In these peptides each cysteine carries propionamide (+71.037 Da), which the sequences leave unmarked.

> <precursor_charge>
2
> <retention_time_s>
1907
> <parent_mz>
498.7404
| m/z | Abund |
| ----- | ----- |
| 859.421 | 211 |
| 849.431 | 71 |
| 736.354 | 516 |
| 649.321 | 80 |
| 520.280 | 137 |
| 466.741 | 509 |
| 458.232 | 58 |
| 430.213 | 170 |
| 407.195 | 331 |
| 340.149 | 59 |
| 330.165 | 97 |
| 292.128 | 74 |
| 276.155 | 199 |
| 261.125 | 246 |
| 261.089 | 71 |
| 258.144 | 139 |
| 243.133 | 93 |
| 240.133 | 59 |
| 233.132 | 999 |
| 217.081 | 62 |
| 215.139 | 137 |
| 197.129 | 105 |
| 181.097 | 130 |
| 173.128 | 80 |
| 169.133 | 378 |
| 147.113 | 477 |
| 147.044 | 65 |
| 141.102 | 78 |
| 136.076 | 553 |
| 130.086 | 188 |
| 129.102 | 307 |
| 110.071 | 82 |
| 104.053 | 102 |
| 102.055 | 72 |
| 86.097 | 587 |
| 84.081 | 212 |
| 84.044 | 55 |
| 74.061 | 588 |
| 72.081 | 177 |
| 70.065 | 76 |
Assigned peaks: 147.113 is y1 +K; 276.155 is y2 +E; 407.195 is y3 +M; 520.280 is y4 +I; 649.321 is y5 +E; 736.354 is y6 +S; 849.431 is y7 +L; 261.125 is b2 +M(+15.99)L; 129.102 is y1-H2O; 130.086 is y1-NH3; 258.144 is y2-H2O; 197.129 is b2-CH4SO; 233.132 is a2; 466.741 is prec-CH4SO 2+; 215.139 is int EI-CO; 217.081 is int SE; 243.133 is int EI; 261.089 is int ME; 330.165 is int LSE; 84.044 is imm. E-H2O; 84.081 is imm. K-NH3; 86.097 is imm. L/I; 102.055 is imm. E; 104.053 is imm. M
Likeliest peptide: M(+15.99)LSEIMEK
Probability correct: 99%
Chemical formula: C41H73N9O15S2
Calculated monoisotopic mass: 995.4668 Da
Precursor mass error: -0.5 ppm
Share of listed intensity explained: 67%
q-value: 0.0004
Protein: Adenylate kinase isoenzyme 1 (AK1, P00570)
Protein's organism: Bos taurus
Order taken from the database: none

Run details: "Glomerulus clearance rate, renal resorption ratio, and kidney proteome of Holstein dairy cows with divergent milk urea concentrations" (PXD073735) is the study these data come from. Species of origin: Bos taurus. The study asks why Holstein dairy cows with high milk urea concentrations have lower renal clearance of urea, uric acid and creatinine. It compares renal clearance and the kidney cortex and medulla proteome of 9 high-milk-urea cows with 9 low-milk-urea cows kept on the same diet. Protein cleavage by trypsin. Analysis was carried out on Q Exactive HF.